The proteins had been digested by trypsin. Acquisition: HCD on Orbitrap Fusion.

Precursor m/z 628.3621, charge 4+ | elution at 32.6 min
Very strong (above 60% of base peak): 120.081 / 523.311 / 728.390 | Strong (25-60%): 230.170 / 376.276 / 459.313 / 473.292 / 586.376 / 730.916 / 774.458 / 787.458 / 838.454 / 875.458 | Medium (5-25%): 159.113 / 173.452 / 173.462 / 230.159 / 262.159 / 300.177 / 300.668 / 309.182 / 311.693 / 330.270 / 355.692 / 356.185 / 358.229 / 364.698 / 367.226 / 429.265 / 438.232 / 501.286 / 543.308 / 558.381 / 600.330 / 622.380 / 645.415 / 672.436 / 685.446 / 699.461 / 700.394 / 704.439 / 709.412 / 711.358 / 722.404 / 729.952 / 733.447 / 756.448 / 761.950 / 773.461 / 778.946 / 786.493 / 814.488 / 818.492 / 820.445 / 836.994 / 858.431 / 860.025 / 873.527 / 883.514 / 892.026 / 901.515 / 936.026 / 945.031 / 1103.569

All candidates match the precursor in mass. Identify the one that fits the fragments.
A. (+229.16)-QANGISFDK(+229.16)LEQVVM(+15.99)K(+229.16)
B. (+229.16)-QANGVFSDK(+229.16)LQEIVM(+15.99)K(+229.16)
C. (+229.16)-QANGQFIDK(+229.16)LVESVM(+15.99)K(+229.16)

Answer: C
Tally of matched b and y ions: 10 for A, 10 for B and 23 for C.

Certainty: almost certain, 99%
Ions assigned: 728.390 -> b5, 523.311 -> y2, 120.081 -> F immonium, 787.458 -> b10²⁺, 730.916 -> b9²⁺, 875.458 -> b6, 459.313 -> y2-CH4SO, 376.276 -> y1, 586.376 -> int IDK(+229.16), 838.454 -> y5, 230.170 -> intact tag, 774.458 -> y5-CH4SO, 473.292 -> int DK(+229.16), 543.308 -> b3, 709.412 -> y4, 936.026 -> b13-H2O²⁺, 761.950 -> y9²⁺, 836.994 -> b11²⁺, 901.515 -> b12²⁺, 645.415 -> y4-CH4SO, 600.330 -> b4, 786.493 -> y10-CH4SO²⁺, 729.952 -> y9-CH4SO²⁺, 429.265 -> b2, 818.492 -> y10²⁺, 558.381 -> y3-CH4SO, 358.229 -> b1, 892.026 -> y11²⁺, 722.404 -> b9-NH3²⁺, 622.380 -> y3, 733.447 -> int FIDK(+229.16), 860.025 -> y11-CH4SO²⁺, 945.031 -> b13²⁺, 699.461 -> int IDK(+229.16)L, 858.431 -> b6-NH3, 704.439 -> y8²⁺, 711.358 -> b5-NH3, 262.159 -> y2²⁺, 778.946 -> b10-NH3²⁺, 700.394 -> a5, 820.445 -> y5-H2O, 685.446 -> int DK(+229.16)LV, 672.436 -> y8-CH4SO²⁺, 311.693 -> y3²⁺, 230.159 -> y2-CH4SO²⁺, 883.514 -> y11-NH3²⁺, 873.527 -> y6-CH4SO, 1103.569 -> b8